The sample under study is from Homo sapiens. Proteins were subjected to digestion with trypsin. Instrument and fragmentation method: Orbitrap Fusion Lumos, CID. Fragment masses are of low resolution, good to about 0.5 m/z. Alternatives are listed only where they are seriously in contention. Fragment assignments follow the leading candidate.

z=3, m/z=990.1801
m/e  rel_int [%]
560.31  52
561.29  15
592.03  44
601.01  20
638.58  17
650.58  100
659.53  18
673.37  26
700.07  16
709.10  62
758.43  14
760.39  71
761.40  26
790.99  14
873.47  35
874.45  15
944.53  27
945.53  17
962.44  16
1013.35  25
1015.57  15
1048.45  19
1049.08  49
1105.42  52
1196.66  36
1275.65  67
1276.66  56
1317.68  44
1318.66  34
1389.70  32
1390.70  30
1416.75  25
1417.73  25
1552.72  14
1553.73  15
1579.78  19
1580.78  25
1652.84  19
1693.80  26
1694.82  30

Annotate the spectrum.
| m/z | ion |
|---|---|
| 560.31 | y4 |
| 673.37 | y5 +I |
| 760.39 | y6 +S |
| 873.47 | y7 +L |
| 944.53 | y8 +A |
| 1015.57 | y9 +A |
| 1275.65 | y11 +PY |
| 638.58 | y11++ |
| 1389.70 | y12 +N |
| 1552.72 | y13 +Y |
| 1049.08 | y19++ |
| 758.43 | b5 |
| 1317.68 | b11 |
| 659.53 | b11++ |
| 1416.75 | b12 +V |
| 709.10 | b12++ |
| 1579.78 | b13 +Y |
| 1693.80 | b14 +N |
| 1013.35 | b17++ +PYA |
| 1048.45 | b18++ +A |
| 1105.42 | b19++ +L |
| 700.07 | b12-H2O++ |
| 561.29 | y4 iso1 |
| 761.40 | y6 iso1 |
| 874.45 | y7 iso1 |
| 945.53 | y8 iso1 |
| 1276.66 | y11 iso1 |
| 1318.66 | b11 iso1 |
| 1390.70 | y12 iso1 |
| 1417.73 | b12 iso1 |
| 1553.73 | y13 iso1 |
| 1694.82 | b14 iso1 |

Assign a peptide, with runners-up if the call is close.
{"(tmt)-QSLAENSGTTVVYNPYAALSIEQQR": "firm, 99%"}

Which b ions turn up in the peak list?
b5, b11, b12, b13, b14, b17, b18 and b19.

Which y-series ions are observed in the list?
y4, y5, y6, y7, y8, y9, y11, y12, y13 and y19.